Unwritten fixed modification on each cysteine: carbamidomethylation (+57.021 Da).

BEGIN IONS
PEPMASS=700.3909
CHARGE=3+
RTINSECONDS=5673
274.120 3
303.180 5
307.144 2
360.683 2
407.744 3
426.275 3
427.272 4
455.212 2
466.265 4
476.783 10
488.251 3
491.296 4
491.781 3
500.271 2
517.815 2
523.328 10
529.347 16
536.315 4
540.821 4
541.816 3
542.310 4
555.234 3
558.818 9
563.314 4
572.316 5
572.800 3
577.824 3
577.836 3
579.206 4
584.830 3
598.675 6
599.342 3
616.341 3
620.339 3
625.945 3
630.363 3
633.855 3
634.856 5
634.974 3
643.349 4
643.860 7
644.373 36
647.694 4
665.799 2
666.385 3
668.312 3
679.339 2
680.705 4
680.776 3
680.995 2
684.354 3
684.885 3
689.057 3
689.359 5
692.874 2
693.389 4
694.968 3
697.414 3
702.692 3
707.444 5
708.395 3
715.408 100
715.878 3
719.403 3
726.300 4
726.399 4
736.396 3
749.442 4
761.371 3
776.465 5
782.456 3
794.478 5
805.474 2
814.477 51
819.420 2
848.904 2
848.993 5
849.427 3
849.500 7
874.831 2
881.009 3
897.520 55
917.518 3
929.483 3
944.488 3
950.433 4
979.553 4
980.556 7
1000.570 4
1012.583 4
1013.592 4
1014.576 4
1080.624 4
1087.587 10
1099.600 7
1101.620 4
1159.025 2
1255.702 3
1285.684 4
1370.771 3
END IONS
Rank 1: AAYPSLKPLASWVADLIQR, 99%
Chemical formula: C98H155N25O26
Backbone bonds with an ion: 12 of 18
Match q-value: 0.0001
Observed mass: 2098.151 Da
Assigned peaks:
274.120  int(SW)
303.180  y2+
407.744  y7++
426.275  int(PSLK)
491.781  y8-H2O++
529.347  y4+
643.349  b12++
644.373  y5+
684.885  y12++
692.874  b13++
715.408  y6+
719.403  b14-H2O++
805.474  y14++
814.477  y7+
848.993  y15++
849.500  y15++ iso1
897.520  y16++
1000.570  y8+
1012.583  b10+
1013.592  b10+ iso1
1014.576  y18++
1087.587  y9+
1099.600  b11+
1285.684  b12+

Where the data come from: The sample analysed here came from Adineta vaga. The sample: material: whole animal soluble protein extract. The protein sample was treated with trypsin for digestion. Data were collected on timsTOF Pro.